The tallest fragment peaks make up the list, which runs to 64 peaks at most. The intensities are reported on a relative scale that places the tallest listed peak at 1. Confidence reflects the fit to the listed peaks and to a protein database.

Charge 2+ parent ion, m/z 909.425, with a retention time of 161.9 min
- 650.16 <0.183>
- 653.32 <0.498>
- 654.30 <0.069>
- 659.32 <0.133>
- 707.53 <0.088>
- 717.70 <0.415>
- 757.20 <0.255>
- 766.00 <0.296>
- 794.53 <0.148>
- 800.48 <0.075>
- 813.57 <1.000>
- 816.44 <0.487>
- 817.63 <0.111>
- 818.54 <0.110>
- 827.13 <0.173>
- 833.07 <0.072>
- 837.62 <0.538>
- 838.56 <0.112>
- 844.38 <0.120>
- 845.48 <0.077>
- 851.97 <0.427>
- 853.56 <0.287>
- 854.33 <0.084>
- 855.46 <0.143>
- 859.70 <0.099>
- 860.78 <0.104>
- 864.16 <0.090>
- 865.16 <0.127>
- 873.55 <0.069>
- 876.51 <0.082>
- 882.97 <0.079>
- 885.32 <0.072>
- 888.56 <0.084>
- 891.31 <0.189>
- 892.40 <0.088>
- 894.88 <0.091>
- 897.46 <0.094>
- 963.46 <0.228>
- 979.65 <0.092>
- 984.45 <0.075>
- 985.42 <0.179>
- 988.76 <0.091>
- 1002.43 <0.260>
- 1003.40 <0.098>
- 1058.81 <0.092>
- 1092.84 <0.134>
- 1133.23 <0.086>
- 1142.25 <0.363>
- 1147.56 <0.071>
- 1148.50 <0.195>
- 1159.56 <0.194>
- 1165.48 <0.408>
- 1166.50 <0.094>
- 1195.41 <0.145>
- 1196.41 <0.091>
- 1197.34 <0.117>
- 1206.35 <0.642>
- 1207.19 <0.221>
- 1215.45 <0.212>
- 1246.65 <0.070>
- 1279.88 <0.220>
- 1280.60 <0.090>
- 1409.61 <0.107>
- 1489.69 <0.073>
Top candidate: DINDNSPVFYPVQYF (strong, 90%)
Calculated monoisotopic mass: 1816.8308 Da | Explained intensity: 29% | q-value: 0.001 | Species: Homo sapiens | Order not shown by the fragments: D1-N5, P7-V8, P11-Q13, Y14-F15
Peak identities:
y5 653.32
y5 13C 654.30
b6 659.32
y6 816.44
y6 13C 817.63
b8 855.46
y7 963.46
b9-H2O 984.45
b9-NH3 985.42
b9 1002.43
b9 13C 1003.40
b10-H2O 1147.56
b10-NH3 1148.50
y9 1159.56
b10 1165.48
b10 13C 1166.50
y10 1246.65
b13 1489.69

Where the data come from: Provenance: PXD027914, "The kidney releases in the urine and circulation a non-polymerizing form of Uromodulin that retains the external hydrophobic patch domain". The biological material was derived from Homo sapiens. The sample: method: Orbitrap Fusion Lumos, chymotrypsin digest, CID. Digestion enzyme: chymotrypsin. The technique used to fragment the peptides was CID. MS2 resolution: low (0.5 m/z tolerance).